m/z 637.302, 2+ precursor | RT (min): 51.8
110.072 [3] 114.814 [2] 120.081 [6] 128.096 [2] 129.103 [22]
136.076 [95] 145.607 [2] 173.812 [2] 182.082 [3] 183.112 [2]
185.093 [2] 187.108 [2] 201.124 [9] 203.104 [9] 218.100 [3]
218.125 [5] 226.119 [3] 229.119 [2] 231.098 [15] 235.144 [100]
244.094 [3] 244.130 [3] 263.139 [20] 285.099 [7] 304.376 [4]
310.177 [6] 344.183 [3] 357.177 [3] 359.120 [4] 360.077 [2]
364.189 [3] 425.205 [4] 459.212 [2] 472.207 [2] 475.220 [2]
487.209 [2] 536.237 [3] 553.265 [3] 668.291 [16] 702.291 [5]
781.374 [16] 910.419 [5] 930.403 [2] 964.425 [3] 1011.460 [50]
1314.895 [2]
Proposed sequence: YVTEIDQDKY (0.99)
Formula: C57H84N12O21 | Share of listed intensity explained: 84% | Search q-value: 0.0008 | Protein match: Filamin-A (FLNA, P21333) | Position in protein: 2379-2388
Interpreted peaks: 182.082 = y_1+ | 310.177 = y_2+ | 425.205 = y_3+ | 553.265 = y_4+ | 668.291 = y_5+ | 781.374 = y_6+ | 910.419 = y_7+ | 1011.460 = y_8+ | 263.139 = b_2+ | 364.189 = b_3+ | 964.425 = b_8+ | 536.237 = y_4-NH3+ | 475.220 = b_4-H2O+ | 235.144 = a_2+ | 183.112 = int. VT-H2O | 201.124 = int. VT | 203.104 = int. TE-CO | 229.119 = int. ID | 231.098 = int. TE | 244.094 = int. DQ | 244.130 = int. DK | 344.183 = int. TEI | 357.177 = int. IDQ | 359.120 = int. DQD | 459.212 = int. TEID | 472.207 = int. IDQD | 136.076 = immonium Y

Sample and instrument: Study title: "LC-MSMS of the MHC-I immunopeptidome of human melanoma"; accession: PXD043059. In terms of species, the sample is from Homo sapiens. The sample: extract: MHC class I immunoprecipitated peptides. Digestion enzyme: none used. Instrument of acquisition: orbitrap.